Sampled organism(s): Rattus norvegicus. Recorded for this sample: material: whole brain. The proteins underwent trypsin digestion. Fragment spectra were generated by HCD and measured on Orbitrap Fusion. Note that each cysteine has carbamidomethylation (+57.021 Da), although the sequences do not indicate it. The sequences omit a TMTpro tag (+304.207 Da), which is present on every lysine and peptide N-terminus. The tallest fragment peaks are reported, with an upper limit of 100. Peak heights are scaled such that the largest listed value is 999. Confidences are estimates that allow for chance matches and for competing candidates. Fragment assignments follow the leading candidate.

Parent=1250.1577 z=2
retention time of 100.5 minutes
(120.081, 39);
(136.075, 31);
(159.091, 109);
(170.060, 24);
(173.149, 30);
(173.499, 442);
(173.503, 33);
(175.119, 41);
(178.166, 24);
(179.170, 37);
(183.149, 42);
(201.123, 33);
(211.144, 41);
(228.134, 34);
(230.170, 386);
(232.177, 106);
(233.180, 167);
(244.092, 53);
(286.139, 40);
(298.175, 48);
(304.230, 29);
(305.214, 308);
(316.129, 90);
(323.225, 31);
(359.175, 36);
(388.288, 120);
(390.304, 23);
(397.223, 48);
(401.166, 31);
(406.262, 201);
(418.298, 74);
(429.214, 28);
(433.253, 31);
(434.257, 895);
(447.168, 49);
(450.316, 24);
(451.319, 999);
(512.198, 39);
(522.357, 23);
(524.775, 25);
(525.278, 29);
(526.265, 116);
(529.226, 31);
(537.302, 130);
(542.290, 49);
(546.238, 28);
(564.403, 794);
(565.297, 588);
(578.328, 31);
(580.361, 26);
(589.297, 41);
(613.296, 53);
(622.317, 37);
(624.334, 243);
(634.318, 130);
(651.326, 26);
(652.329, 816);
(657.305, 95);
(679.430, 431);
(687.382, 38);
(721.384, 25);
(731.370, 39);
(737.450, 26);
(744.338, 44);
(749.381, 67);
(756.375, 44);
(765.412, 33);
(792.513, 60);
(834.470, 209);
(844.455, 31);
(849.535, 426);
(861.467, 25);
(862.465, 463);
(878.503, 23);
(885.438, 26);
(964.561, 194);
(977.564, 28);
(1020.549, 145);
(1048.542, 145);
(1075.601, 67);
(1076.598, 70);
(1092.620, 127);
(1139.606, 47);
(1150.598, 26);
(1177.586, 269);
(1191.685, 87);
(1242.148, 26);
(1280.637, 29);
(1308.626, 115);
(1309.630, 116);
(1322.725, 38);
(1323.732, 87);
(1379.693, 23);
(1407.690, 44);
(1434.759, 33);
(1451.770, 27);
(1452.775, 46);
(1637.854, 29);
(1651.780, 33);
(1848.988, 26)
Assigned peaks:
451.319	y1
564.403	y2
679.430	y3
792.513	y4
849.535	y5
964.561	y6
1092.620	y7
1191.685	y8
1322.725	y9
1451.770	y10
1637.854	y11
434.257	b1
565.297	b2
652.329	b3
749.381	b4
862.465	b5
1048.542	b6
1177.586	b7
1308.626	b8
1407.690	b9
1075.601	y7-NH3
634.318	b3-H2O
731.370	b4-H2O
844.455	b5-H2O
406.262	a1
537.302	a2
624.334	a3
721.384	a4
834.470	a5
1020.549	a6
1280.637	a8
1379.693	a9
183.149	int PL-CO
211.144	int PL
228.134	int VQ
244.092	int QD
286.139	int DGI
298.175	int SPL
316.129	int WE
359.175	int MVQ
397.223	int PLW
401.166	int DGID
429.214	int LWE
447.168	int WEM
526.265	int PLWE
546.238	int WEMV
657.305	int PLWEM
756.375	int PLWEMV
159.091	imm W
305.214	cleaved tag
1076.598	y7-NH3 13C
1309.630	b8 13C
1452.775	y10 13C
Possible identities:
* EMSPLWEMVQDGIDLK (99%)
Elemental formula: C99[13C]14H181N21[15N]4O33S2 | Calculated monoisotopic mass: 2498.3046 Da | Precursor mass error: -1.5 ppm | Bond coverage: 15 of 15 | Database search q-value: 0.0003 | Source protein: Cysteine desulfurase (Nfs1, Q99P39) | Residues the ladder does not order: none